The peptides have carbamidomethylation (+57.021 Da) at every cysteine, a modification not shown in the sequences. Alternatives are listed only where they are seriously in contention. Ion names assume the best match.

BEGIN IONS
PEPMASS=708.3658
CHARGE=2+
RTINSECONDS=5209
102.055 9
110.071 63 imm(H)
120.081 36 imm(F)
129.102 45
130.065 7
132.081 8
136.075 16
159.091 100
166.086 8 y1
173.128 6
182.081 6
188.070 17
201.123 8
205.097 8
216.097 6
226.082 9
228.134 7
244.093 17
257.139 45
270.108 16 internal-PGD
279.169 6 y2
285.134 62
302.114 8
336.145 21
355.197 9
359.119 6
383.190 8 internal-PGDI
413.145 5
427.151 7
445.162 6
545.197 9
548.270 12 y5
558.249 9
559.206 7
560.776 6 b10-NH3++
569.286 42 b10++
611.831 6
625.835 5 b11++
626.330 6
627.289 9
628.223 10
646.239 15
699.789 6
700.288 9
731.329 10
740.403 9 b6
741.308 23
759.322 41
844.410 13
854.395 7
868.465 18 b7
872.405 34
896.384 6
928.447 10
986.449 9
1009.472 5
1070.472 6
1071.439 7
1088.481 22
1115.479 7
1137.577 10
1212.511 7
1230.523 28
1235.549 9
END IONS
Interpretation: KLVFDHQPGDIF 70%
Neutral mass: 1414.717 Da

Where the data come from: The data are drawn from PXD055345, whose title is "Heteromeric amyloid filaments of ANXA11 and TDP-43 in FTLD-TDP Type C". The sample was sourced from Homo sapiens. Recorded for this sample: material: prefrontal cortex, sarkosyl-insoluble filament extract; clinical group: FTLD-TDP type C; extract: sarkosyl-insoluble, chymotrypsin digest; fraction: 4. The peptides come from proteins digested with chymotrypsin. MS2 spectra: HCD, acquired on Q Exactive Plus.